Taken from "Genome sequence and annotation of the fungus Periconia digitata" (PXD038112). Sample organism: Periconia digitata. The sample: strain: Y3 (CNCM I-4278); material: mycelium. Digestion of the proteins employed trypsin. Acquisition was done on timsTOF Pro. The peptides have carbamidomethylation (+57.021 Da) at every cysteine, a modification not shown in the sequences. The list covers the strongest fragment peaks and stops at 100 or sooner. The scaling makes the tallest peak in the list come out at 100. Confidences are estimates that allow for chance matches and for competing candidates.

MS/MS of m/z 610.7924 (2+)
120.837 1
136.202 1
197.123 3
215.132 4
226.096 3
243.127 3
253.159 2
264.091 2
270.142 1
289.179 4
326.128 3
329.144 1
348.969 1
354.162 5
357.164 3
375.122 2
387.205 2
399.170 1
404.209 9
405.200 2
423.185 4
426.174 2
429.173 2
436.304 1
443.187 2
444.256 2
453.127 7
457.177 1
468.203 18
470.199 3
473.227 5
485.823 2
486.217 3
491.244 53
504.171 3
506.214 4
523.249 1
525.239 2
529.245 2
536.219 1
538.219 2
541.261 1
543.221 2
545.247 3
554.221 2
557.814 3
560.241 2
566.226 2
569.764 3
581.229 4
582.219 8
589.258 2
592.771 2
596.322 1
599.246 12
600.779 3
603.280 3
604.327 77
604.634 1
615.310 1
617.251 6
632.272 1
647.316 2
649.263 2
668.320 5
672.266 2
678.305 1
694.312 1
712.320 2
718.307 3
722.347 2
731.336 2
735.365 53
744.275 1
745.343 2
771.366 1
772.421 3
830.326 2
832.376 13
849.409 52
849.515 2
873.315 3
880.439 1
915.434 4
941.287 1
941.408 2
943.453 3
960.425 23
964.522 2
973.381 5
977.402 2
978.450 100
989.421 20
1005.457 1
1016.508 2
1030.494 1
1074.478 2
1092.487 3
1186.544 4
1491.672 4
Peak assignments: b3-H2O (354.162), y4 (404.209), b4-H2O (468.203), b4 (486.217), y5 (491.244), a5 (589.258), b5-H2O (599.246), y6 (604.327), b5 (617.251), y7 (735.365), y8-NH3 (832.376), y8 (849.409), y9 (978.450), b10 (1074.478)
Top candidate: EIENMISDAAK (confidence 0.99)
Monoisotopic mass: 1219.5755 Da | Mass error: -4.3 ppm | Matched intensity: 63% | From protein: non-chaperonin molecular chaperone ATPase (PDIGIT_LOCUS2044, A0A9W4U319) | Species: Periconia digitata | Peptide ends: one end was not made by the enzyme